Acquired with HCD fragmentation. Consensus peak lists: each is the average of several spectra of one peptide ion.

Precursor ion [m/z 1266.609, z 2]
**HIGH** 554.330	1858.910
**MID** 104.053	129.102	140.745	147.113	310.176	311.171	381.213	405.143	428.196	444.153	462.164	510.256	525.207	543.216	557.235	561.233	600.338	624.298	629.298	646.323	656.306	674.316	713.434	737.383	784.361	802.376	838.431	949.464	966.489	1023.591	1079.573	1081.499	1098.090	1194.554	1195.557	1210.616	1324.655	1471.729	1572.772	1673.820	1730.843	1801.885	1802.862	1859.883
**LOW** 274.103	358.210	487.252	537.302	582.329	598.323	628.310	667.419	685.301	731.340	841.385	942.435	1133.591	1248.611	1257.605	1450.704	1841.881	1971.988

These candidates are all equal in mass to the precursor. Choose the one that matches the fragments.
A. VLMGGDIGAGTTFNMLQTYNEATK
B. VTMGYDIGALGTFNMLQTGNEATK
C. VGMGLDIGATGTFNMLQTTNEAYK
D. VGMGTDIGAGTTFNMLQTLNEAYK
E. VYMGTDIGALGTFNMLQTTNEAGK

(D)
Matching the b and y ions to the spectrum gives 1 for A, 1 for B, 5 for C, 22 for D and 1 for E.

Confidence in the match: secure
Assigned peaks: 147.113 = y1; 310.176 = y2; 381.213 = y3; 510.256 = y4; 624.298 = y5; 737.383 = y6; 838.431 = y7; 966.489 = y8; 1079.573 = y9; 1210.616 = y10; 1324.655 = y11; 1471.729 = y12; 1572.772 = y13; 1673.820 = y14; 1730.843 = y15; 1801.885 = y16; 1858.910 = y17; 1971.988 = y18; 561.233 = b6; 674.316 = b7; 731.340 = b8; 802.376 = b9; 949.464 = y8-NH3; 1841.881 = y17-NH3; 428.196 = b5-H2O; 656.306 = b7-H2O; 784.361 = b9-H2O; 841.385 = b10-H2O; 942.435 = b11-H2O; 129.102 = a2; 646.323 = a7; 1257.605 = parent-H2O²⁺; 274.103 = internal GTD; 405.143 = internal MGTD; 104.053 = Imm-M; 1802.862 = y16 isotope; 1859.883 = y17 isotope